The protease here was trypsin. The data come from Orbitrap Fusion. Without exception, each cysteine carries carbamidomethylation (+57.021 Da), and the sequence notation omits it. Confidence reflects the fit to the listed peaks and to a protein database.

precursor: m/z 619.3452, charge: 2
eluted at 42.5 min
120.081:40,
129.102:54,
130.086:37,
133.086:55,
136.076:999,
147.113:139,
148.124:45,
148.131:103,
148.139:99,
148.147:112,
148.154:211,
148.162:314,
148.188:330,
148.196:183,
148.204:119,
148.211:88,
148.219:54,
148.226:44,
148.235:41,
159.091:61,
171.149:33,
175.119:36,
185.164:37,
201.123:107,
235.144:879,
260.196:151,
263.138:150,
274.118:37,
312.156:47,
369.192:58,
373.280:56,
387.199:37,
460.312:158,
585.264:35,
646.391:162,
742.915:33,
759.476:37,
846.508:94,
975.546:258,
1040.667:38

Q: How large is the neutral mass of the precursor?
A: The calculation (m/z − 1.00728) × 2 returns 1236.676 Da.

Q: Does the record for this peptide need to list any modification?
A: Modifications to report: none.

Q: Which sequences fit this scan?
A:
* YVESIWSLLK [almost certain, 99%]

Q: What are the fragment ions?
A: 129.102 (y1-H2O); 130.086 (y1-NH3); 136.076 (imm. Y); 147.113 (y1); 159.091 (imm. W); 201.123 (int(SI)); 235.144 (a2); 260.196 (y2); 263.138 (b2); 274.118 (int(WS)); 369.192 (int(SIW-H2O)); 373.280 (y3); 387.199 (int(SIW)); 460.312 (y4); 646.391 (y5); 759.476 (y6); 846.508 (y7); 975.546 (y8)